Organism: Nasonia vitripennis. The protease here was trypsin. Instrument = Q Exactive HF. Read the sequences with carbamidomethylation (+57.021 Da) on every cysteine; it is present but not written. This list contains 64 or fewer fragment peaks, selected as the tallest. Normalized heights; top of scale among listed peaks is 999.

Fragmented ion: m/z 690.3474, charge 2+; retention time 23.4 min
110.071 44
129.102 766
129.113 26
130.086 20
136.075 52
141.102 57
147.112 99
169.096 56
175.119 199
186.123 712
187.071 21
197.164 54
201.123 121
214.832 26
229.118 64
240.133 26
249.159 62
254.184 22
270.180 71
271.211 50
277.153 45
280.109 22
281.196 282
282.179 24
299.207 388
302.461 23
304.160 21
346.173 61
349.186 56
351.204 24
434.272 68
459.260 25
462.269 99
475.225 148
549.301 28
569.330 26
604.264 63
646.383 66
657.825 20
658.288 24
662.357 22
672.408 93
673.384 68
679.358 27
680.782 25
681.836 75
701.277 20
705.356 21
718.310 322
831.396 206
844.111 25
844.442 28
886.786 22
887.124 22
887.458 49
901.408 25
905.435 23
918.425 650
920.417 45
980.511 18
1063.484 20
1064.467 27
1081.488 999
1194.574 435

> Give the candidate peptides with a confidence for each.
GKIYSINEGNER
P(correct): 0.99

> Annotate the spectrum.
- y1, 175.12
- y2, 304.16
- y4, 475.23
- y5, 604.26
- y6, 718.31
- y7, 831.40
- y8, 918.43
- y9, 1081.49
- y10, 1194.57
- b2, 186.12
- b3, 299.21
- b4, 462.27
- b5, 549.30
- y6-NH3, 701.28
- y9-H2O, 1063.48
- y9-NH3, 1064.47
- b2-NH3, 169.10
- b3-H2O, 281.20
- b3-NH3, 282.18
- b8-H2O, 887.46
- a3, 271.21
- a4, 434.27
- prec-NH3²⁺, 681.84
- internal EG, 187.07
- internal SI, 201.12
- internal IY-CO, 249.16
- internal IY, 277.15
- imm R, 129.11
- imm Y, 136.08

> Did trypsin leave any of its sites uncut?
1 left uncut: after K2.